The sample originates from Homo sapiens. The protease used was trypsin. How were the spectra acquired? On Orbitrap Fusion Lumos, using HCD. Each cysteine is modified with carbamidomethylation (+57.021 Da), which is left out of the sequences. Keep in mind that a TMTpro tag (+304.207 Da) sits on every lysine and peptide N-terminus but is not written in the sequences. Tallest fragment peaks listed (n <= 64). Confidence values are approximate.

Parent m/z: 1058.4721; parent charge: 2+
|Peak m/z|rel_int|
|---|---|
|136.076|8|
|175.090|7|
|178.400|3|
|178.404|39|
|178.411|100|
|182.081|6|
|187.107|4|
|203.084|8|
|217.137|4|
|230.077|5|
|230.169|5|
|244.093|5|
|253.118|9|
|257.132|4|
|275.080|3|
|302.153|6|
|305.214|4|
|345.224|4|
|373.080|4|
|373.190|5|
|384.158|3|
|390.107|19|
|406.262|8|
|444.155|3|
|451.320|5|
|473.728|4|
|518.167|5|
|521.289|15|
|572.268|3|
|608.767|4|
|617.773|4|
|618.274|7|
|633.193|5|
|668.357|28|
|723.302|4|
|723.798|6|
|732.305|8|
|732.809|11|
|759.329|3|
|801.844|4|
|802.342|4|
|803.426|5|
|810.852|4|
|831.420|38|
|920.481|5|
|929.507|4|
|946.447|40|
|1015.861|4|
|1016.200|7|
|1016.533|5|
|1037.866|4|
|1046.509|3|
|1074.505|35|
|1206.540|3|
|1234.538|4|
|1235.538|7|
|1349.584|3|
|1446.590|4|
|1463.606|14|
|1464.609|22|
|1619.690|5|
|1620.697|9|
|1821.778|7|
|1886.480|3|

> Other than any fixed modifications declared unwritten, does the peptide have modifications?
No modification to report.

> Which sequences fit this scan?
TDFYDQCNDVGLMAY
Confidence: confident

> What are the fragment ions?
182.081 is y1; 253.118 is y2; 384.158 is y3; 406.262 is b1; 521.289 is b2; 668.357 is b3; 831.420 is b4; 946.447 is b5; 1074.505 is b6; 1234.538 is b7; 1463.606 is b9; 1619.690 is b11; 1446.590 is b9-NH3; 803.426 is a4; 1046.509 is a6; 1206.540 is a7; 302.153 is GLM internal; 373.190 is GLMA internal; 390.107 is CND internal; 518.167 is DQCN internal; 136.076 is Y immonium; 305.214 is intact tag; 1464.609 is b9+i; 1620.697 is b11+i

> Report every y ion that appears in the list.
y1, y2 and y3.

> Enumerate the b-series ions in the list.
b1, b2, b3, b4, b5, b6, b7, b9 and b11.

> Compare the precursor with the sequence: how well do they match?
Theoretical m/z = 1058.4698, thus error = +2.2 ppm.